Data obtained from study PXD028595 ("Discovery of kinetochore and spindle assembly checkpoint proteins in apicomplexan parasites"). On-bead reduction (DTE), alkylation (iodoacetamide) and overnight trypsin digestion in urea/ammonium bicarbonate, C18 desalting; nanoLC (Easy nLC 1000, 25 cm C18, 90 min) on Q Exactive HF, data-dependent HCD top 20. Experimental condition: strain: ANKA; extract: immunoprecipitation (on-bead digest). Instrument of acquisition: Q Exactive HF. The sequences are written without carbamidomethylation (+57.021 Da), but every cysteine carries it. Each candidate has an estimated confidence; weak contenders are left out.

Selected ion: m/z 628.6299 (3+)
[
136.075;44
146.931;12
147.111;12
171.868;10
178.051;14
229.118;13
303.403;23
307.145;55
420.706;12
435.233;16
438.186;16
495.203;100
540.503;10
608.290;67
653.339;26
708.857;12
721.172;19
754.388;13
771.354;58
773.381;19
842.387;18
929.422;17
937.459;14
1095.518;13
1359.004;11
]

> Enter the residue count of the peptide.
Number of residues: 17.

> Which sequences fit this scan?
SPHIFATSNSAYLGMCK [99%]

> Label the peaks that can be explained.
495.203 y4+, 608.290 y5+, 771.354 y6+, 307.145 y2+, 136.075 imm(Y), 653.339 b6+, 842.387 y7+, 929.422 y8+, 438.186 y3+, 435.233 b4+, 937.459 b9-H2O+, 754.388 b7+, 1095.518 b11-H2O+, 147.111 y1+

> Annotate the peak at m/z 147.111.
The annotation at m/z 147.111 is y1+, which stands for the last residue (K), charge 1+.

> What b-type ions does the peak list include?
b4, b6 and b7.

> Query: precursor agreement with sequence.
m/z calculated: 628.6308. Resulting error: -1.4 ppm.